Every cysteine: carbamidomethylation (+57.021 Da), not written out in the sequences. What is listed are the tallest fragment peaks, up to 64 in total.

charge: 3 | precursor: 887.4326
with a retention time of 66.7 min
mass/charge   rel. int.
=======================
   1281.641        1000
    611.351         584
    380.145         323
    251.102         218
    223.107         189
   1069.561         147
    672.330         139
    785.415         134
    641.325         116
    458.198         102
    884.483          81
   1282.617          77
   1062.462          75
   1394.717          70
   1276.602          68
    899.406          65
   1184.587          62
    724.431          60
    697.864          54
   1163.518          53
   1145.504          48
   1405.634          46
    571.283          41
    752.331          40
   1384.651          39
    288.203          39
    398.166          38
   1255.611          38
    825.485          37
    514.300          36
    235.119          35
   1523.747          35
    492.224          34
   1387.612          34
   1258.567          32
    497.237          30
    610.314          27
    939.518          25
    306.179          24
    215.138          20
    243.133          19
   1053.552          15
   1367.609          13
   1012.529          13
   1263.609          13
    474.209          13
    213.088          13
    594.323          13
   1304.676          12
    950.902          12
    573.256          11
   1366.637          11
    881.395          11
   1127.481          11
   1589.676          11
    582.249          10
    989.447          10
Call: HPEQPYFYTIESDNNTLPPELR - 0.90
Modified residues: none
Theoretical neutral mass: 2659.2554 Da
Mass error: +7.7 ppm
Cleavages seen: 15 of 21
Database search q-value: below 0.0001
Source protein: Pre-mRNA-splicing factor RSE1 (SMACR_08834, A0A8S8Z9V9)
Protein positions: 802-823
Organism: Sordaria macrospora
Order taken from the database: H1-P2, E3-Q4, P5-Y6, S12-D13, P19-E20, L21-R22
Assigned peaks:
y5	611.351
b8	1062.462
b10	1276.602
b7	899.406
y6	724.431
b9	1163.518
b9-H2O	1145.504
b11	1405.634
b6	752.331
y12	1384.651
y2	288.203
y11	1255.611
y7	825.485
y4	514.300
b2	235.119
b4	492.224
b11-H2O	1387.612
b10-H2O	1258.567
y8	939.518
y5++	306.179
y9	1053.552
b4-H2O	474.209
y5-NH3	594.323
b9-H2O++	573.256
y12-H2O	1366.637
b7-H2O	881.395
b13-H2O	1589.676

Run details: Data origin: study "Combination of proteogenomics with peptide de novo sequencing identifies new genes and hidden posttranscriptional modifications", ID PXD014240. Taxonomy: Sordaria macrospora. Conditions of this sample: strain: R19027 (wild type); genotype: wild type; genome: PRJNA391581; material: mycelium; time: 7 days; medium: BMM liquid medium; method: trypsin digestion, pH 8. The peptides result from digestion with trypsin.